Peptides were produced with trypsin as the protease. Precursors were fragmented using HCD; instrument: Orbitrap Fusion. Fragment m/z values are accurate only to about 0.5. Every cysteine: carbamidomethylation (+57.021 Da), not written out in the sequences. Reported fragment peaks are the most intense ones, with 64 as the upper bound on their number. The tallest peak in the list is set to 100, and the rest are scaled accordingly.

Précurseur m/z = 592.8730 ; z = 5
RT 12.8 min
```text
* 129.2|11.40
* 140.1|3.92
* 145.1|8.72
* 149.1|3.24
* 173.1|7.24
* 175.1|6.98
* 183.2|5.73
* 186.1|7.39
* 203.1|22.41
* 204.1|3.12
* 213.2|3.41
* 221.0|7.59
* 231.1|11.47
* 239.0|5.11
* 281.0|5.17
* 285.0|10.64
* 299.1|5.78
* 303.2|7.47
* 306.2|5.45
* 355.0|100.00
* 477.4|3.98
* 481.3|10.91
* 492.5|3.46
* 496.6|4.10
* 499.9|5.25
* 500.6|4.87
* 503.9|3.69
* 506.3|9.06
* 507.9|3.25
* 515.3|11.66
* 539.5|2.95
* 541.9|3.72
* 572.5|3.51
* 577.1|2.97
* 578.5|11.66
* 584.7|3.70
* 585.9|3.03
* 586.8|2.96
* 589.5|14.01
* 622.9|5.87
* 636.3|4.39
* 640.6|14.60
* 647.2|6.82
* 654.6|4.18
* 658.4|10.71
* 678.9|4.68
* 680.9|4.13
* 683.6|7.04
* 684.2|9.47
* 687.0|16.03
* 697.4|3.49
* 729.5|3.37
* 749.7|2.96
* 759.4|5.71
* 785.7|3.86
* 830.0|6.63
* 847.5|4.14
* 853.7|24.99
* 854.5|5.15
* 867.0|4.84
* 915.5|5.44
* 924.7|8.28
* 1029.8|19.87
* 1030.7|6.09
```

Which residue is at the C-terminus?
Arginine [R].

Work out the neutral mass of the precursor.
With 1.00728 as the proton mass, (m/z − 1.00728) × 5 = 2959.329 Da.

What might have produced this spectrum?
TETAADEGKPIDTDSHDTDGKETNEKR
Posterior probability: 99%

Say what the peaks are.
- 175.1: y1
- 303.2: y2
- 481.3: y8++
- 506.3: y13+++
- 867.0: y15++
- 578.5: y15+++
- 924.7: y16++
- 1029.8: y18++
- 687.0: y18+++
- 853.7: y23+++
- 231.1: b2
- 213.2: b2-H2O
- 203.1: a2

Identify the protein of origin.
Efflux transporter periplasmic adaptor subunit (BK022_21470, A0A1S1NWL6), residues 399 to 425.

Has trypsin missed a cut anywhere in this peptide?
Total missed: 2 (after K21 and K26).